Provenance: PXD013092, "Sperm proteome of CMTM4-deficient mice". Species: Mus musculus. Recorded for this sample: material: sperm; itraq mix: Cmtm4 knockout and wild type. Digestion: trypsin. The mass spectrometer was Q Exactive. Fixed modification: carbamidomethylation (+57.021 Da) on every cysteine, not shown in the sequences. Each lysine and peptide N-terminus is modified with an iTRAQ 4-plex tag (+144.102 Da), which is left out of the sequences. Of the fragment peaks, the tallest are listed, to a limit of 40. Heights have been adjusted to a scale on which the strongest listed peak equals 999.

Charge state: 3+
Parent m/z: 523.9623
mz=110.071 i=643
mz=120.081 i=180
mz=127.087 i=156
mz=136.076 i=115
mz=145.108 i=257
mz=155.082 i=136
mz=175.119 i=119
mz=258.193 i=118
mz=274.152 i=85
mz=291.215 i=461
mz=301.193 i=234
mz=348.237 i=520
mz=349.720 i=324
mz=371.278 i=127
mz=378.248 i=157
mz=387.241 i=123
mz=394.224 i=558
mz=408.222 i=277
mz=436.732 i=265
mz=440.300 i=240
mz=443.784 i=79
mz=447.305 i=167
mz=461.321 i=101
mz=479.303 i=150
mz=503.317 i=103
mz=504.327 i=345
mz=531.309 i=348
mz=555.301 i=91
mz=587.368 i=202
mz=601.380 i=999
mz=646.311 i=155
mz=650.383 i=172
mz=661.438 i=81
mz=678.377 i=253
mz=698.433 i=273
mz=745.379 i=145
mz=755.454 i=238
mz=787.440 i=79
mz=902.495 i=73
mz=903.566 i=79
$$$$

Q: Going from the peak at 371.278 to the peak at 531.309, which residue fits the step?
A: For a gap of 160.031, the match is cysteine (C) with carbamidomethylation, with residue mass 160.031.

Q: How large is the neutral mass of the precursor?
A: 1568.865 Da, calculated as (m/z − 1.00728) × 3.

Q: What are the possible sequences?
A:
  ILCFHGPPGVGK	0.99

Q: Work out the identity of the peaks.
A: 601.380 (y5), 110.071 (immonium H), 348.237 (y2), 291.215 (y1), 531.309 (b3), 504.327 (y4), 349.720 (y6 2+), 408.222 (b5 2+), 698.433 (y6), 436.732 (b6 2+), 145.108 (whole tag), 678.377 (b4), 755.454 (y7), 301.193 (y5 2+), 120.081 (immonium F), 650.383 (a4), 447.305 (y3), 127.087 (internal GP-CO), 155.082 (internal GP), 371.278 (b2), 258.193 (b1), 503.317 (a3)

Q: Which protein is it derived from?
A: Lon protease homolog, mitochondrial (Lonp1, Q8CGK3), residues 507 to 518.

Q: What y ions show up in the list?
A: y1, y2, y3, y4, y5, y6 and y7.

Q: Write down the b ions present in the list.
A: b1, b2, b3, b4, b5 and b6.

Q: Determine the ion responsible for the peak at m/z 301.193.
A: m/z 301.193 is due to y5 2+, that is, the last 5 residues (PGVGK), charge 2+.